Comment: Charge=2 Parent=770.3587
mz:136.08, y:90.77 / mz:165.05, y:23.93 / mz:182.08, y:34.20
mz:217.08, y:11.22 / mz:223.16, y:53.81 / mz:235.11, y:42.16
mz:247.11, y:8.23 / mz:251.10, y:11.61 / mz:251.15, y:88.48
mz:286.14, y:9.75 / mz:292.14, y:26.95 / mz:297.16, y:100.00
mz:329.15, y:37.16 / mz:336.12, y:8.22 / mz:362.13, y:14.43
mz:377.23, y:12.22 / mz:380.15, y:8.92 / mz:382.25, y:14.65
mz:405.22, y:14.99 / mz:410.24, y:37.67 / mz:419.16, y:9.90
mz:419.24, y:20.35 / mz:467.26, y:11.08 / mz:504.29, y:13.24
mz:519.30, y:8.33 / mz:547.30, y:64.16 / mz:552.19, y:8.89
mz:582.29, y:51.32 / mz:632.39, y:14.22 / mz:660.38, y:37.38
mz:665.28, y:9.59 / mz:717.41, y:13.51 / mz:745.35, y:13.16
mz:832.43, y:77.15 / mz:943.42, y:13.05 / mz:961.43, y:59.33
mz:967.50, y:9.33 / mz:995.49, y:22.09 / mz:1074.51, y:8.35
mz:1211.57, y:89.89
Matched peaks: 182.08 is y1; 329.15 is y2; 251.15 is b2; 419.24 is b4; 547.30 is b5; 660.38 is b6; 717.41 is b7; 832.43 is b8; 995.49 is b9; 1211.57 is b11; 223.16 is a2; 519.30 is a5; 632.39 is a6; 967.50 is a9; 217.08 is int(TD); 286.14 is int(IGD); 297.16 is int(PAQ); 336.12 is int(GDY); 362.13 is int(DYT-H2O); 380.15 is int(DYT); 410.24 is int(LPAQ); 467.26 is int(PAQIG); 582.29 is int(PAQIGD); 136.08 is imm(Y)
Hits:
1) HLPAQIGDYTDFY: 99%
Elemental formula: C72H98N16O22
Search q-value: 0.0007
Protein: Fumarylacetoacetase (fah-1, Q94272)
Position in protein: 117-129
Organism: Caenorhabditis elegans
Specificity: one end was not made by the enzyme
Stretches of unproven order: H1-L2, P3-A4, T10-D11

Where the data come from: This one is from Caenorhabditis elegans. Recorded for this sample: strain: syp-4::ha(ie29); gfp::cosa-1(meIs8); genotype: HA-tagged SYP-4, GFP-tagged COSA-1; material: meiotic nuclei from germline; time: young adult (48 hours after L1); medium: peptone-enriched nematode growth medium with E. coli OP50; treatment: bait: anti-HA antibody (SYP-4::HA); extract: anti-HA immunoprecipitation, in-gel digestion. Digestion was done with chymotrypsin.